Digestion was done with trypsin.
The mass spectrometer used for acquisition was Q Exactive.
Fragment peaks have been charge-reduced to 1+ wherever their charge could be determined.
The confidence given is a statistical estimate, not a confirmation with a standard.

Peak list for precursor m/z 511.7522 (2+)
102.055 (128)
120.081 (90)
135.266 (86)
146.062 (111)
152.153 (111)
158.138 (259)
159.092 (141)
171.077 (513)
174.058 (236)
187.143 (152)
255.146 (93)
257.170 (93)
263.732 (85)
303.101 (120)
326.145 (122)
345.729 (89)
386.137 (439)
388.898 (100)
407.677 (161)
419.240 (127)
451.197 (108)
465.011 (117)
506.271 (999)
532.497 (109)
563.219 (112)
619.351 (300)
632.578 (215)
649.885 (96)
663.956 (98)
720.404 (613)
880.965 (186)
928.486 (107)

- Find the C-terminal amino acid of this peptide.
  Arginine, symbol R.

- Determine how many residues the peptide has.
  8 amino acid residues.

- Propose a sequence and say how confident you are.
  [Acetyl]-METLSFPR 0.99

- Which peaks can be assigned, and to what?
  102.055  immonium E
120.081  immonium F
146.062  a1
174.058  b1
255.146  y2-NH3
303.101  b2
386.137  b3-H2O
419.240  y3
506.271  y4
619.351  y5
720.404  y6

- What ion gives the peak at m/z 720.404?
  Peak at m/z 720.404, assigned y6: the last 6 residues (TLSFPR), charge 1+.

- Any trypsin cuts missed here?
  Missed sites: 0.

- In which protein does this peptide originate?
  Kinetochore protein Nuf2 (NUF2, Q9BZD4), residues 1 to 8.